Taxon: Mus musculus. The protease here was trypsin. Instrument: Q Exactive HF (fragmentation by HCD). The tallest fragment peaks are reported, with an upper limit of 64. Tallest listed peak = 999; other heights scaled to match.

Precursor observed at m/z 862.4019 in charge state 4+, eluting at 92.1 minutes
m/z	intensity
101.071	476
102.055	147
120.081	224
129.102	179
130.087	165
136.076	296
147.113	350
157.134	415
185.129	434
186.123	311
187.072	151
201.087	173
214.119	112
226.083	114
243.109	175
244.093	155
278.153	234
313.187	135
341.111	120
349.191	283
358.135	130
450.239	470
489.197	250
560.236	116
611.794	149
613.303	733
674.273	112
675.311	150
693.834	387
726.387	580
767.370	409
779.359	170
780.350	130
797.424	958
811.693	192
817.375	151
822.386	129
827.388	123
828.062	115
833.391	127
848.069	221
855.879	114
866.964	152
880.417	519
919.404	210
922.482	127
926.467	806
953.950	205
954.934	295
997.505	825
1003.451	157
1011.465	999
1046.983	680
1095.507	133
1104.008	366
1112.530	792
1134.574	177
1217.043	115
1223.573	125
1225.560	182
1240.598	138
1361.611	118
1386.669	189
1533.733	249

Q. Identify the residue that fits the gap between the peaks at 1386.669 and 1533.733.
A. They sit 147.064 apart, and that matches phenylalanine (F) (residue mass 147.068).

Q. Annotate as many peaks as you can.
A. 147.11 (y1+), 278.15 (y2+), 349.19 (y3+), 450.24 (y4+), 613.30 (y5+), 726.39 (y6+), 797.42 (y7+), 926.47 (y8+), 997.51 (y9+), 1112.53 (y10+), 1240.60 (y11+), 185.13 (b2+), 313.19 (b3+), 1134.57 (b11+), 1386.67 (b13+), 693.83 (b13++), 1533.73 (b14+), 767.37 (b14++), 880.42 (b16++), 953.95 (b17++), 1011.47 (b18++), 1046.98 (b19++), 1104.01 (b20++), 817.38 (b22+++), 129.10 (y1-H2O+), 130.09 (y1-NH3+), 1095.51 (y10-NH3+), 1223.57 (y11-NH3+), 611.79 (y11-H2O++), 1217.04 (b22-NH3++), 157.13 (a2+), 187.07 (int. DA), 201.09 (int. AE), 243.11 (int. NQ), 244.09 (int. QD), 358.14 (int. NQD), 489.20 (int. DFPE), 560.24 (int. PEFDA), 101.07 (imm. Q), 102.06 (imm. E), 120.08 (imm. F), 136.08 (imm. Y)

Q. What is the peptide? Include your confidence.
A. {"IAQGAMYRGSVHDFPEFDANQDAEALYTAMK": 0.99}

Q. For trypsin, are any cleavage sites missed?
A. 1 (after R8).

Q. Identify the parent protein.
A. Annexin A6 (Anxa6, P14824), residues 4 to 34; the same sequence is also encoded elsewhere (other genes: 1).